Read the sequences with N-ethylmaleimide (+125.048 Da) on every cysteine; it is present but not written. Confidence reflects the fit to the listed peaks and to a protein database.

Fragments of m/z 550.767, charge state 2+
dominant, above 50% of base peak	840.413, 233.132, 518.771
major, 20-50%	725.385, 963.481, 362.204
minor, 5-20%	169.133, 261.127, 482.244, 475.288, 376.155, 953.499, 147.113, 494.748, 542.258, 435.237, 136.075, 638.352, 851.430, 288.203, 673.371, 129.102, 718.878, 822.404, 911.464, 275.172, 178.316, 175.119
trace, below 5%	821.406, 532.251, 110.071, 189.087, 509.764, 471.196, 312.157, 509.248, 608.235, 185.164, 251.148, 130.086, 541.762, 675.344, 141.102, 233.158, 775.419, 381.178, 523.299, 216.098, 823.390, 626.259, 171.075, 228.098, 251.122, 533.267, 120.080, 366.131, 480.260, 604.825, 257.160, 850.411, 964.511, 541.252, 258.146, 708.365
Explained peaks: 129.102: y1-H2O, 130.086: y1-NH3, 136.075: imm. Y, 147.113: y1, 216.098: internal SQ, 233.132: a2, 257.160: y2-H2O, 258.146: y2-NH3, 261.127: b2, 275.172: y2, 312.157: b3-CH4SO, 362.204: y3, 366.131: internal DSY, 376.155: b3, 475.288: y4, 518.771: precursor-CH4SO++, 541.762: precursor-H2O++, 542.258: precursor-NH3++, 608.235: b5-H2O, 638.352: y5, 708.365: y6-NH3, 725.385: y6, 822.404: y7-H2O, 823.390: y7-NH3, 840.413: y7, 953.499: y8
Peptide call: M[+15.9949]IDSYLSQK
Probability: 99%
Modifications: oxidation on M1
Monoisotopic mass: 1099.5220 Da
Explained intensity: 68%
Bond coverage: 8 of 8
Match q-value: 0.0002
Observed mass: 1099.519 Da
Residues the ladder does not order: none

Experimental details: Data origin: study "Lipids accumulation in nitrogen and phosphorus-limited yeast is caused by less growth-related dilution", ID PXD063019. The study's record names Yarrowia lipolytica and Rhodotorula toruloides. The sample: strain: IFO0880; material: cells; method: label-free data-dependent acquisition, Orbitrap Fusion Lumos. Proteins were proteolysed with trypsin. The fragmentation method was HCD.